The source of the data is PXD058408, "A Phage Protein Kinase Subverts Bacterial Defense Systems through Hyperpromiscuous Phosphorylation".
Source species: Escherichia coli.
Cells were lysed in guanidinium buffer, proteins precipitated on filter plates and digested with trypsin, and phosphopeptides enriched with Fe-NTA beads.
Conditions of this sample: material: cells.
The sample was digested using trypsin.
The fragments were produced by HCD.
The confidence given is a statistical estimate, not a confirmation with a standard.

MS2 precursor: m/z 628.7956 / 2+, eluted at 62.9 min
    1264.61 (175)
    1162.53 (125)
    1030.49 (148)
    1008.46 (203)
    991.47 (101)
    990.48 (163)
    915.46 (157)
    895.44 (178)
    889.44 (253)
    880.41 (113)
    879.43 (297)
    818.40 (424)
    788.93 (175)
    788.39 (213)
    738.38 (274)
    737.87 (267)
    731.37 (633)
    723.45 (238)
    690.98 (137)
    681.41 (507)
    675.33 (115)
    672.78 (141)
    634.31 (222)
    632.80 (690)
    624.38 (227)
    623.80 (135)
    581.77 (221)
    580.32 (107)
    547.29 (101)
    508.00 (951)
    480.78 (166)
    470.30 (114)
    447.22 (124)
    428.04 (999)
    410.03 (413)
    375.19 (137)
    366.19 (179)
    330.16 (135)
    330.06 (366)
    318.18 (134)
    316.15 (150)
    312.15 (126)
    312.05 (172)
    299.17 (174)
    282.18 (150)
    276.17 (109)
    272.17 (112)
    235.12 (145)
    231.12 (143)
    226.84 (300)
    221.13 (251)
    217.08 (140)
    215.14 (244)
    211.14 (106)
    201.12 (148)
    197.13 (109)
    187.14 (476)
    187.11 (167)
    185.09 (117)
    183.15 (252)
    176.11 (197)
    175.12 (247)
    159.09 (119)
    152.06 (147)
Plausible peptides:
1. FTEGFDIENGK [90%]
Modified residues: none
Backbone bonds with an ion: 5 of 10
Protein: Glycerophosphodiester phosphodiesterase, periplasmic (glpQ, P09394)
Organism: Escherichia coli
Stretches of unproven order: F1-T2, G4-F5, D6-I7, N9-K11
Peaks accounted for: y3 = 318.18; y4 = 447.22; y6 = 675.33; y8 = 879.43; y9 = 1008.46; y2-17 = 187.11; a2 = 221.13